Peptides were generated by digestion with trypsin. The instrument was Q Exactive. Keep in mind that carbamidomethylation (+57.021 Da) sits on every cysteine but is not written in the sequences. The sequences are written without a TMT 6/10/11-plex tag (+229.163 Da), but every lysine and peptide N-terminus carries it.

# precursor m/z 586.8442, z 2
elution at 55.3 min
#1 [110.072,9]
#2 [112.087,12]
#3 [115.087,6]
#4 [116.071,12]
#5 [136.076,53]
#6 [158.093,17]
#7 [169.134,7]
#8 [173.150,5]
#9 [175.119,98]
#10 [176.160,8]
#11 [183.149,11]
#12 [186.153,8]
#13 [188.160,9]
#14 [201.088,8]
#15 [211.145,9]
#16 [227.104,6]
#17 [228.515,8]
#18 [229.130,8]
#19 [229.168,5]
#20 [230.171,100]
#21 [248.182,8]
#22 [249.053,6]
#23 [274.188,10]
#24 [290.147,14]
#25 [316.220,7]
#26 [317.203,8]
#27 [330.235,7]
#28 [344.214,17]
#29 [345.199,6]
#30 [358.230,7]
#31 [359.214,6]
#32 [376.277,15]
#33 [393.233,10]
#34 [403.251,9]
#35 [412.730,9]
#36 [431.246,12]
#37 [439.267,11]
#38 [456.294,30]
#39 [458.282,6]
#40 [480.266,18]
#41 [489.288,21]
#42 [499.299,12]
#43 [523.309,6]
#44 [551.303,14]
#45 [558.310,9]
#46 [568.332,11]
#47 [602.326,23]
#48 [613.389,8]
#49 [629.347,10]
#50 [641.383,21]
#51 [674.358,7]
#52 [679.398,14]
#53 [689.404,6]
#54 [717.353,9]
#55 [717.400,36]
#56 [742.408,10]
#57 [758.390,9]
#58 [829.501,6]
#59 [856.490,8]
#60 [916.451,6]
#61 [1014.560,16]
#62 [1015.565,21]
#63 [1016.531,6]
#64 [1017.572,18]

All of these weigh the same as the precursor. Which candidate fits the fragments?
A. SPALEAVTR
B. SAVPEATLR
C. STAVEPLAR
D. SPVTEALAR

STAVEPLAR, choice C. b and y ions matched: 3 for A, 4 for B, 6 for C and 3 for D.

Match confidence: very likely
Peak assignments: 112.087 -> immonium R-NH3; 158.093 -> y1-NH3; 175.119 -> y1; 229.130 -> y2-NH3; 230.171 -> whole tag; 317.203 -> b1; 439.267 -> y4-NH3; 456.294 -> y4; 489.288 -> b3; 689.404 -> a5; 717.400 -> b5; 856.490 -> y8